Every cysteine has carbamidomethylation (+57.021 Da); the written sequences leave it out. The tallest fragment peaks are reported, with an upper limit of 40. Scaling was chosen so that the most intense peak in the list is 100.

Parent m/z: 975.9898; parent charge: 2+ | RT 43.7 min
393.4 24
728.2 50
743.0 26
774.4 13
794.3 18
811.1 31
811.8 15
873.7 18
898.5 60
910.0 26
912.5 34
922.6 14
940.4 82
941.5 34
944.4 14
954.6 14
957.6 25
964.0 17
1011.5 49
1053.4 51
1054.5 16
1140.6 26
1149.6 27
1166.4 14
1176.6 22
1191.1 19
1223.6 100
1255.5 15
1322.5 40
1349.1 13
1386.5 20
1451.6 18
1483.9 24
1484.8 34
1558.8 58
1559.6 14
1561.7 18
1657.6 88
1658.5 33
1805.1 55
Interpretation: GVVDEEVGLIEDM[+15.9949]GVVFK
Probability: 99%
Elemental formula: C86H139N19O30S
Monoisotopic mass: 1949.9656 Da
Mass error: -0.3 ppm
Intensity explained: 66%
Backbone bonds with an ion: 10 of 17
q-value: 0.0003
Order taken from the database: G1-E5, M13-V15, F17-K18
Identified fragments:
ion	m/z
y3	393.4
y7	811.1
y8	940.4
y9	1053.4
y10	1166.4
y11	1223.6
y12	1322.5
y13	1451.6
b7	728.2
b9	898.5
b10	1011.5
b11	1140.6
b12	1255.5
b15	1558.8
b16	1657.6
y7-NH3	794.3
y10-NH3	1149.6
y8 iso1	941.5
y9 iso1	1054.5
b16 iso1	1658.5

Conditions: Species listed for the study: Acetobacterium wieringae and Anaerotignum neopropionicum DSM 3847. The study asks how a synthetic co-culture of the carboxydotrophic acetogen Acetobacterium wieringae strain JM and the propionigenic Anaerotignum neopropionicum converts carbon monoxide into propionate. Co-cultures grown on CO with acetate were sampled for proteomics at the acetogenic phase (day 4) and at later propionigenic phases (days 11 and 15); gel lanes were cut into slices and measured separately. Experimental condition: strain: Acetobacterium wieringae strain JM + Anaerotignum neopropionicum DSM 3847; material: cell pellet; treatment: carbon monoxide with 20 mM acetate; medium: basal medium with 1 mM formate, 0.1 g/L yeast extract, 20 mM acetate, CO/N2/CO2 (50:30:20) headspace; time: day 4; extract: SDS lysate, in-gel trypsin digest; fraction: gel slice 1. Proteins were subjected to digestion with trypsin. Instrument and fragmentation method: LTQ Orbitrap, CID. Low-resolution MS/MS; allow 0.5 m/z on fragment masses.